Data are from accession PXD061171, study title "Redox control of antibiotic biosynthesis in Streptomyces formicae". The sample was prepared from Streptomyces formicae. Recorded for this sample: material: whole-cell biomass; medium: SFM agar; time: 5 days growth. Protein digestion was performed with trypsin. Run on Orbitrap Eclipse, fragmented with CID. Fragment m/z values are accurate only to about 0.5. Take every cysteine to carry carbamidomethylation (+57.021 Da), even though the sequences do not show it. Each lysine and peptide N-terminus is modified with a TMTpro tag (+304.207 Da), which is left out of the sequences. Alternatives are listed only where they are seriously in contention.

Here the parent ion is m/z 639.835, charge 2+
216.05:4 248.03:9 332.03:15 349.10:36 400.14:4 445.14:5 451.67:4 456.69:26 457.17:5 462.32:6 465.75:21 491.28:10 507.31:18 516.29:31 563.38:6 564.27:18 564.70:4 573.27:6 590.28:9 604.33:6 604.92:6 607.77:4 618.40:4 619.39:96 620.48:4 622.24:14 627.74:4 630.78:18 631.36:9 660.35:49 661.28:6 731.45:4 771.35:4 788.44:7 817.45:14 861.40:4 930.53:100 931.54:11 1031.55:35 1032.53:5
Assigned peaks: 248.03 [y2], 332.03 [y3-17], 349.10 [y3], 445.14 [y4-17], 462.32 [y4], 491.28 [b1], 563.38 [y5], 619.39 [b3], 620.48 [b3 13C], 630.78 [precursor-18(2+)], 660.35 [y6], 661.28 [y6 13C], 731.45 [y7], 771.35 [y8-17], 788.44 [y8], 817.45 [b5], 930.53 [b6], 931.54 [b6 13C], 1031.55 [b7], 1032.53 [b7 13C]
Candidate: WGAPTITND (0.99)
PTMs: only the fixed ones
Matched intensity: 69%
Backbone bonds with an ion: 7 of 8
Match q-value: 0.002
Measured neutral mass: 1277.655 Da
Peptide ends: one end was not made by the enzyme